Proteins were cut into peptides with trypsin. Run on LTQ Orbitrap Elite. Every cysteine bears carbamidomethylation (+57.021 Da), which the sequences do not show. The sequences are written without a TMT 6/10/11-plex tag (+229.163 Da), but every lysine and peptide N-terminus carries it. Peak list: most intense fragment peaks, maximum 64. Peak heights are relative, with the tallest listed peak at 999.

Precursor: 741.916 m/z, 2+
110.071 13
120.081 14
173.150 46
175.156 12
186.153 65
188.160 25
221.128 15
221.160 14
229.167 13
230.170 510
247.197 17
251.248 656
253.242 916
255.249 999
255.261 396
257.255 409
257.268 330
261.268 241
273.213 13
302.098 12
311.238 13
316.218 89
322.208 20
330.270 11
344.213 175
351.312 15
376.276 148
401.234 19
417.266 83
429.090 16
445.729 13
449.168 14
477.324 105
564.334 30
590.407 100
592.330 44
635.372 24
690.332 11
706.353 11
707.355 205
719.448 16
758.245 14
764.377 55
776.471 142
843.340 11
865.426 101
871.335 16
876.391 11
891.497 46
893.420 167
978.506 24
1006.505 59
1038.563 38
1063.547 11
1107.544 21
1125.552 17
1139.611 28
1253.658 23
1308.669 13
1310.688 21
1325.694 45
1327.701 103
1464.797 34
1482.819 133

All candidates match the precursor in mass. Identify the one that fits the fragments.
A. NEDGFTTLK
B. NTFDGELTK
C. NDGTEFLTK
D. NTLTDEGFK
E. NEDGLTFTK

(B)

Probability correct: 99%
What each peak is:
376.276  y1
477.324  y2
590.407  y3
719.448  y4
776.471  y5
891.497  y6
1038.563  y7
1139.611  y8
344.213  b1
592.330  b3
707.355  b4
764.377  b5
893.420  b6
1006.505  b7
1107.544  b8
690.332  b4-NH3
876.391  b6-NH3
316.218  a1
417.266  a2
564.334  a3
865.426  a6
978.506  a7
1482.819  p
302.098  DGE internal
449.168  FDGE internal
120.081  imm F
230.170  whole tag